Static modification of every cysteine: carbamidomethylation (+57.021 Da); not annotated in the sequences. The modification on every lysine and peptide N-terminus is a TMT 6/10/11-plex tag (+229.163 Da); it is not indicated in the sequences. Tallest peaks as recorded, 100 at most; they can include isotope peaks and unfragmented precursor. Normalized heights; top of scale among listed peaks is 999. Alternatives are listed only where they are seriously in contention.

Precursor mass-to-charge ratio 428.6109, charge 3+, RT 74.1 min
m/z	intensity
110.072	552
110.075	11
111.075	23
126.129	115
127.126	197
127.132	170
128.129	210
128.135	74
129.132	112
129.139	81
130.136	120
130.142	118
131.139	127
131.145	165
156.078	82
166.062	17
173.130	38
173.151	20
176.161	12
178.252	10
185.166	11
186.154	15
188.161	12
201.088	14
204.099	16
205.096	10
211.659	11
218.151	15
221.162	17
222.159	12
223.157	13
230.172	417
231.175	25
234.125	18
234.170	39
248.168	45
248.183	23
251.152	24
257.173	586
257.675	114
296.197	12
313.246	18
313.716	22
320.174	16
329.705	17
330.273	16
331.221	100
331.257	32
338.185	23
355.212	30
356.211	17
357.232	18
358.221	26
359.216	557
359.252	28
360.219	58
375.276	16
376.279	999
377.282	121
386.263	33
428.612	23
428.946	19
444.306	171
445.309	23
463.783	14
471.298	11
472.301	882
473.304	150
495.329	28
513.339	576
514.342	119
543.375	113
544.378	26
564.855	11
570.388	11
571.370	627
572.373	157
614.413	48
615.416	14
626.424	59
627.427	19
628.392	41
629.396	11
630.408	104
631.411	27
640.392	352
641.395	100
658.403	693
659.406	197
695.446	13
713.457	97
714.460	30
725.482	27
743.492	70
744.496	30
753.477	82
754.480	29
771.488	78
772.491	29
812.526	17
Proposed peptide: ELVSLHK, probability 0.99
Chemical formula: C53[13C]8H104N12[15N]2O15 | Theoretical neutral mass: 1282.8015 Da | Precursor mass error: +7.3 ppm | Explained intensity: 92% | Bond coverage: 6 of 6 | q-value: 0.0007 | Taxon: Desulfitobacterium hafniense | Measured neutral mass: 1282.811 Da | Residues the ladder does not order: none
Annotated peaks:
376.279 → y1 +K
513.339 → y2 +H
257.173 → y2 2+
626.424 → y3 +L
313.716 → y3 2+
713.457 → y4 +S
357.232 → y4 2+
812.526 → y5 +V
359.216 → b1 +E
472.301 → b2 +L
571.370 → b3 +V
658.403 → b4 +S
771.488 → b5 +L
359.252 → y1-NH3
495.329 → y2-H2O
695.446 → y4-H2O
640.392 → b4-H2O
753.477 → b5-H2O
331.221 → a1
444.306 → a2
543.375 → a3
630.408 → a4
743.492 → a5
428.612 → prec 3+
223.157 → internal-LH-CO
251.152 → internal-LH
320.174 → internal-SLH-H2O
338.185 → internal-SLH
110.072 → immonium H
230.172 → tag ion
126.129 → tag reporter
127.126 → tag reporter
127.132 → tag reporter
128.129 → tag reporter
128.135 → tag reporter
129.132 → tag reporter
129.139 → tag reporter
130.136 → tag reporter
130.142 → tag reporter
131.139 → tag reporter
131.145 → tag reporter
111.075 → immonium H M+1
231.175 → tag ion M+1
257.675 → y2 2+ M+1
360.219 → b1 M+1
377.282 → y1 M+1
428.946 → prec 3+ M+1
445.309 → a2 M+1
473.304 → b2 M+1
514.342 → y2 M+1
544.378 → a3 M+1
572.373 → b3 M+1
627.427 → y3 M+1
631.411 → a4 M+1
641.395 → b4-H2O M+1
659.406 → b4 M+1
714.460 → y4 M+1
744.496 → a5 M+1
754.480 → b5-H2O M+1
772.491 → b5 M+1

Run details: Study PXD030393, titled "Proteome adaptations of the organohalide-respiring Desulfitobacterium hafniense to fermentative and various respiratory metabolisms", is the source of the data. Origin (species): Desulfitobacterium hafniense DCB-2. Conditions of this sample: strain: DCB-2; material: cells; extract: OFF-Gel peptide fraction; fraction: 10. Proteolysis was carried out with trypsin. Spectra were acquired by HCD fragmentation; the instrument was Orbitrap Fusion Lumos.